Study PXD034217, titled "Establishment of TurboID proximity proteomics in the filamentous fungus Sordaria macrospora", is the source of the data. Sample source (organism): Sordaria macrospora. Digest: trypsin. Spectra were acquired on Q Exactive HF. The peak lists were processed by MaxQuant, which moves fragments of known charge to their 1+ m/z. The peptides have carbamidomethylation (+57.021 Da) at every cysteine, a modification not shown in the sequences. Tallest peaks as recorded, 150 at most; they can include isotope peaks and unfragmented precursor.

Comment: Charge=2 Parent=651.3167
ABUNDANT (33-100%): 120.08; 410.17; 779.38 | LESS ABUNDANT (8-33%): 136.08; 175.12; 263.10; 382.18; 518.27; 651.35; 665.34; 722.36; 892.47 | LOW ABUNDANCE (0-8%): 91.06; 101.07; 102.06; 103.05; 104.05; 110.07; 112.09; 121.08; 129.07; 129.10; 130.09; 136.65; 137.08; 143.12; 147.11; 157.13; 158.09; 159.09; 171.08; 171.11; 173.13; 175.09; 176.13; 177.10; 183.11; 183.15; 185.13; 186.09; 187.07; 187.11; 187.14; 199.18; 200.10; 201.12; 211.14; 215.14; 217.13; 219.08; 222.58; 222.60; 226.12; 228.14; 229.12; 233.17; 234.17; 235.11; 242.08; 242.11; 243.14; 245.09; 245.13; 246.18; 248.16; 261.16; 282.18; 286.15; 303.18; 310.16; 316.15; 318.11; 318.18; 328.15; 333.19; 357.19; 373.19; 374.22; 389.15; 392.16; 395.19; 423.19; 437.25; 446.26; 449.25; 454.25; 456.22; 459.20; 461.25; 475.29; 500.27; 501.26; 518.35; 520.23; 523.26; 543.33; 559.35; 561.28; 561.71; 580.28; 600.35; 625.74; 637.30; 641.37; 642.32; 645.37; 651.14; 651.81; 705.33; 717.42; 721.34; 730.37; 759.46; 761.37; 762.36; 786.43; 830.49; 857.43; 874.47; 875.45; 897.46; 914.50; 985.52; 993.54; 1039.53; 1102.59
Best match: (fo)-AYFLGGFGSAQR [0.90]
Calculated monoisotopic mass: 1300.6200 Da
Precursor error: -0.9 ppm
Matched intensity: 78%
Protein match: Serine/threonine-protein phosphatase 2A activator (SMACR_03446, A0A8S8ZVF7)
Taxon: Sordaria macrospora
Neutral mass: 1300.619 Da
What each peak is:
y8 779.38
immonium F 120.08
b3 410.17
y9 892.47
b2 263.10
y7 722.36
immonium Y 136.08
y5 518.27
a3 382.18
y1 175.12
y6 665.34
immonium F 13C 121.08
internal FL-CO 233.17
b4 523.26
a2 235.11
y4 461.25
b5 580.28
y8-NH3 762.36
y10 1039.53
y3 374.22
internal FL 261.16
y2-NH3 286.15
y2 303.18
y8-H2O 761.37
y1-NH3 158.09
b2-H2O 245.09
internal LGG 228.14
immonium Y 13C 137.08
immonium Q 101.07
internal AQ 200.10
b6 637.30
internal FLG 318.18
y3-NH3 357.19
internal LG 171.11
b3-H2O 392.16
immonium R-NH3 112.09
internal FL-CO 13C 234.17
internal LG-CO 143.12
y7-NH3 705.33
p-H2O(2+) 642.32